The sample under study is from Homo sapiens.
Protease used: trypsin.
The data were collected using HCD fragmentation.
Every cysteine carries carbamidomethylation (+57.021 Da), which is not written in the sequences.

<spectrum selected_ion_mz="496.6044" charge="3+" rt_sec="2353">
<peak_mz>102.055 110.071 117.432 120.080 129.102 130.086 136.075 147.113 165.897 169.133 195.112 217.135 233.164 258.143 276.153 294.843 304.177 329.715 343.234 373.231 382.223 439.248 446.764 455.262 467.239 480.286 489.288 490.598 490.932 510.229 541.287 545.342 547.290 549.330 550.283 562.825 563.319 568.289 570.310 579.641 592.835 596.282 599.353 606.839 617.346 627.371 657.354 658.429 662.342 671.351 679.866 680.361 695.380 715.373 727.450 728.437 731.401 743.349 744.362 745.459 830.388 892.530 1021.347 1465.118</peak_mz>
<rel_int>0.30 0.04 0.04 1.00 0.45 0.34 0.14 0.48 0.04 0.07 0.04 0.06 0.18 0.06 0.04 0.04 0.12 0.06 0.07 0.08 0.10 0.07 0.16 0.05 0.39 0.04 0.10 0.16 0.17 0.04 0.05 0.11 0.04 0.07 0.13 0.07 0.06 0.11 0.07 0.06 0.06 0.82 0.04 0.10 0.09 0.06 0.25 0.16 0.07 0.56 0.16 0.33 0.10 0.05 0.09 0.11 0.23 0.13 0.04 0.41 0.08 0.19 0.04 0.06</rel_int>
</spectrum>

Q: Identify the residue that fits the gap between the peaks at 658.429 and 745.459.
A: The residue mass of serine (S) is 87.032, which matches the gap of 87.030.

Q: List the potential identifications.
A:
1. RFYEFSIRLEK - 0.99

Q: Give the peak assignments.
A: imm(E) (102.055), imm(F) (120.080), y1-H2O (129.102), y1-NH3 (130.086), imm(Y) (136.075), y1 (147.113), y2-H2O (258.143), y2 (276.153), b2 (304.177), y5 2+ (329.715), y6 2+ (373.231), a3 (439.248), y7 2+ (446.764), b3 (467.239), precursor-H2O 3+ (490.598), precursor-NH3 3+ (490.932), b8-H2O 2+ (541.287), y4 (545.342), b8 2+ (550.283), a4 (568.289), b4 (596.282), b9 2+ (606.839), y10-H2O 2+ (657.354), y5 (658.429), b10-H2O 2+ (662.342), b10 2+ (671.351), y6-H2O (727.450), y6-NH3 (728.437), b5 (743.349), y6 (745.459), b6 (830.388), y7 (892.530)

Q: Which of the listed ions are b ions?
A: b2, b3, b4, b5, b6, b8, b9 and b10.

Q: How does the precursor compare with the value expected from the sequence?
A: With a calculated m/z of 496.6050, the error comes to -1.3 ppm.